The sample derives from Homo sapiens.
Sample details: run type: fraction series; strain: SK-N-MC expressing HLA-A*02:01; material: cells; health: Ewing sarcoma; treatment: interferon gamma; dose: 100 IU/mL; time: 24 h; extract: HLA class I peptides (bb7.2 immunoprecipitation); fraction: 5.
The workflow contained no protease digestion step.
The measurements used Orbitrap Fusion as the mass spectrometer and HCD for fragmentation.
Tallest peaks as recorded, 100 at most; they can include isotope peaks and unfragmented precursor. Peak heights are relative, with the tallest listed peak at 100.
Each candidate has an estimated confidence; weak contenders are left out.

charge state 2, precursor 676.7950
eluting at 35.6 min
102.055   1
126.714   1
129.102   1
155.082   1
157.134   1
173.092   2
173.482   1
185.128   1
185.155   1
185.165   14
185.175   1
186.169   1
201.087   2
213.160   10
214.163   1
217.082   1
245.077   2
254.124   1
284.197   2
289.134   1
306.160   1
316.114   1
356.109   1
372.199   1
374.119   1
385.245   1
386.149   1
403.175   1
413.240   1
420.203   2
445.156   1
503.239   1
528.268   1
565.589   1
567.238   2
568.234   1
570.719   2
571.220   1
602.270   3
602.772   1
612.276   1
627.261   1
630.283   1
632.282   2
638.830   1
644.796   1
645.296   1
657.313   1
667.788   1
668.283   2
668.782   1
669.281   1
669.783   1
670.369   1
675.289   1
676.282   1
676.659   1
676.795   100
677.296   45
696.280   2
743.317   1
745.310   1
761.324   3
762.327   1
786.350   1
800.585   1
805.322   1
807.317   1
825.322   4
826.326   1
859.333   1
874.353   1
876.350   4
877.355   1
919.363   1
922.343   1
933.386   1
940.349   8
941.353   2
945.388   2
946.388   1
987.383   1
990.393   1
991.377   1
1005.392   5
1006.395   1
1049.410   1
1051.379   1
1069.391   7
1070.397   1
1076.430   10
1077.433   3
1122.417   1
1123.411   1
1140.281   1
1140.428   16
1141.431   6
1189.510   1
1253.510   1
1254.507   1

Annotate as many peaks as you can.
676.80 [p++]; 677.30 [p++ iso1]; 1140.43 [y9+]; 185.17 [a2+]; 1076.43 [y9-CH4SO+]; 213.16 [b2+]; 940.35 [y7+]; 1069.39 [y8+]; 1141.43 [y9+ iso1]; 1005.39 [y8-CH4SO+]; 876.35 [y7-CH4SO+]; 825.32 [y6+]; 602.27 [b10++]; 761.32 [y6-CH4SO+]; 1077.43 [y9-CH4SO+ iso1]; 696.28 [y5+]; 668.28 [p-NH3++]; 284.20 [b3+]; 632.28 [y5-CH4SO+]; 570.72 [y9++]; 420.20 [y3+]; 941.35 [y7+ iso1]; 201.09 [internal AE]; 173.09 [internal AE-CO]; 245.08 [internal ED]; 567.24 [y4+]; 503.24 [y4-CH4SO+]; 667.79 [p-H2O++]; 1070.40 [y8+ iso1]; 1006.40 [y8-CH4SO+ iso1]; 1253.51 [y10+]; 602.77 [b10++ iso1]; 102.06 [Imm-E]; 185.13 [internal LA]; 877.36 [y7-CH4SO+ iso1]; 157.13 [internal LA-CO]; 316.11 [internal AED]; 186.17 [a2+ iso1]; 413.24 [b4+]; 668.78 [p-NH3++ iso1]; 1122.42 [y9-H2O+]; 627.26 [y10++]; 1123.41 [y9-H2O+ iso1]; 306.16 [y2+]; 289.13 [y2-NH3+]; 571.22 [y9++ iso1]; 1051.38 [y8-H2O+]; 356.11 [internal EDE-H2O]; 762.33 [y6-CH4SO+ iso1]; 214.16 [b2+ iso1]; 826.33 [y6+ iso1]; 374.12 [internal EDE]; 669.28 [p-NH3++ iso2]; 1189.51 [y10-CH4SO+]; 644.80 [p-CH4SO++]; 403.18 [y3-NH3+]; 217.08 [internal ED-CO]; 528.27 [b5+]; 786.35 [b7+]; 807.32 [y6-H2O+]; 445.16 [internal AEDE]; 657.31 [b6+]; 385.25 [a4+]; 933.39 [b8+]; 1254.51 [y10+ iso1]; 922.34 [y7-H2O+]; 645.30 [p-CH4SO++ iso1]; 669.78 [p-NH3++ iso3]

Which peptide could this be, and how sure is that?
VLAEDEEM[+15.9949]NRM 99%

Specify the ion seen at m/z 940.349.
The peak at m/z 940.349 is assigned to y7+, which represents the last 7 residues (DEEMNRM), charge 1+.

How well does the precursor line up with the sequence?
The calculated m/z is 676.7947, so the error is +0.5 ppm.

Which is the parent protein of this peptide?
Guanine nucleotide-binding protein G(i) subunit alpha-3 (GNAI3, P08754), residues 233 to 243 (other genes whose proteins hold it: 2).